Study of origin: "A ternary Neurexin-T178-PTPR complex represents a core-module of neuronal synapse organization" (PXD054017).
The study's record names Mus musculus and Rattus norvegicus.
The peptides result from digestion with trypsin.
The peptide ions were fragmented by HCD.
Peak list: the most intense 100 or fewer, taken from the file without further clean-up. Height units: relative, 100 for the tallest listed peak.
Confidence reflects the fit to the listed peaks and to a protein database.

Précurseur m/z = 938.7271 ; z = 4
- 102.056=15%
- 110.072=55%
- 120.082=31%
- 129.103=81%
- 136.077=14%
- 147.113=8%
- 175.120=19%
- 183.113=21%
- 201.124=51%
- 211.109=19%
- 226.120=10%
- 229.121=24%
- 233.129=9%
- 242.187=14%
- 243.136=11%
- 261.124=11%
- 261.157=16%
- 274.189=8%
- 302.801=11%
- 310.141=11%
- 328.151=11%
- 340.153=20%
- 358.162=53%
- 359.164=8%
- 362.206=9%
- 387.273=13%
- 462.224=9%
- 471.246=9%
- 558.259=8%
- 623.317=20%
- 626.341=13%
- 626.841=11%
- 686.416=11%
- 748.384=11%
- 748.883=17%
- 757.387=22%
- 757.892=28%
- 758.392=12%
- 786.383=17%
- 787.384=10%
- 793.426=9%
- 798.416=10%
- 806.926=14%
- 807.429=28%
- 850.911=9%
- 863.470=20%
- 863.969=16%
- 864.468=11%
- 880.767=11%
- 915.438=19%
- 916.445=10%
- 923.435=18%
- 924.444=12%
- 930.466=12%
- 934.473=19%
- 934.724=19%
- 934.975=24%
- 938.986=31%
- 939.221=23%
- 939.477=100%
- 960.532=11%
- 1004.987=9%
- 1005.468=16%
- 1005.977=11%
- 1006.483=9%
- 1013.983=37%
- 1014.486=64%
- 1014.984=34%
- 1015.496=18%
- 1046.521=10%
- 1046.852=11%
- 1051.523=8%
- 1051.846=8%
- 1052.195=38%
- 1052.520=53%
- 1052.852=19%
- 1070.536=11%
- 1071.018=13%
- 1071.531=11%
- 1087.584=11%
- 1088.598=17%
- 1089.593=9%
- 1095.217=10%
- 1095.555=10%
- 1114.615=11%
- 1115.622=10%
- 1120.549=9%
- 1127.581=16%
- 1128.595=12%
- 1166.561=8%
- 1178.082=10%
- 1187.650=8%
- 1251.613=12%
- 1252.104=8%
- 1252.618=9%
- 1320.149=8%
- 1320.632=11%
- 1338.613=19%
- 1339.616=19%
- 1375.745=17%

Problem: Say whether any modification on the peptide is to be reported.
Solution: The answer is no.

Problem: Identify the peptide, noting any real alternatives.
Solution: EVELKPYIAAHFDVLPTEFTLGDDKHYGGFTNK [99%]

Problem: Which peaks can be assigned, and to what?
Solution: 102.056 a1, 110.072 immonium H, 120.082 immonium F, 129.103 y1-H2O, 136.077 immonium Y, 147.113 y1, 201.124 a2, 211.109 b2-H2O, 229.121 b2, 233.129 int PY-CO, 242.187 int LK, 243.136 int EL, 261.124 int PY, 261.157 y2, 310.141 int PTE-H2O, 328.151 int PTE, 340.153 b3-H2O, 358.162 b3, 359.164 b3 isotope, 362.206 y3, 462.224 y8++, 471.246 b4, 623.317 y6, 626.341 b11++, 626.841 b11++ isotope, 748.384 b13-H2O++, 748.883 b13-NH3++, 757.387 b13++, 757.892 b13++ isotope, 758.392 b13++ 2nd isotope, 786.383 y7, 787.384 y7 isotope, 798.416 b14-NH3++, 806.926 b14++, 863.470 b15++, 863.969 b15++ isotope, 864.468 b15++ 2nd isotope, 923.435 y8, 924.444 y8 isotope, 934.473 precursor-NH3++++, 934.724 precursor-NH3++++ isotope, 934.975 precursor-NH3++++ 2nd isotope, 1004.987 y18-H2O++, 1005.468 y18-NH3++, 1005.977 y18-NH3++ isotope, 1006.483 y18-NH3++ 2nd isotope, 1013.983 y18++, 1014.486 y18++ isotope, 1014.984 y18++ 2nd isotope, 1051.523 y9, 1070.536 y19++, 1114.615 b10, 1115.622 b10 isotope, 1166.561 y10, 1338.613 y12, 1339.616 y12 isotope

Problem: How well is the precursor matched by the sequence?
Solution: The mass error is +5.9 ppm, as the calculated m/z is 938.7215.

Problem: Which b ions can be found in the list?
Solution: b2, b3, b4, b10, b11, b13, b14 and b15.